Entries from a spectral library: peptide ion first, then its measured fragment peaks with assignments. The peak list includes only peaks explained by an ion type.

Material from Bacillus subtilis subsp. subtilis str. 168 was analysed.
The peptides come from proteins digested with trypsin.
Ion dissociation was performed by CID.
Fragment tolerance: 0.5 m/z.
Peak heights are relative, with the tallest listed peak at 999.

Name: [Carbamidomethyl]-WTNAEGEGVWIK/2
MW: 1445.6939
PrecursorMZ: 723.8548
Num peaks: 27
216.10 105 a1
260.21 60 y2
317.07 48 a2
345.13 175 b2
441.24 49 b3-H2O
446.25 314 y3
530.26 148 b4
602.40 255 y5
641.37 81 b5-H2O
659.19 177 b5
688.28 83 a6
714.62 286 parent-H2O++
788.45 568 y7
828.43 73 b7-NH3
845.33 107 b7
846.49 45 b7 13C
899.50 82 y8-H2O
902.36 65 b8
917.51 295 y8
988.43 285 y9
1001.29 184 b9
1102.58 999 y10
1103.57 118 y10 13C
1187.44 72 b10
1203.61 226 y11
1282.59 423 b11-H2O
1300.58 104 b11
Estimated probability: 85%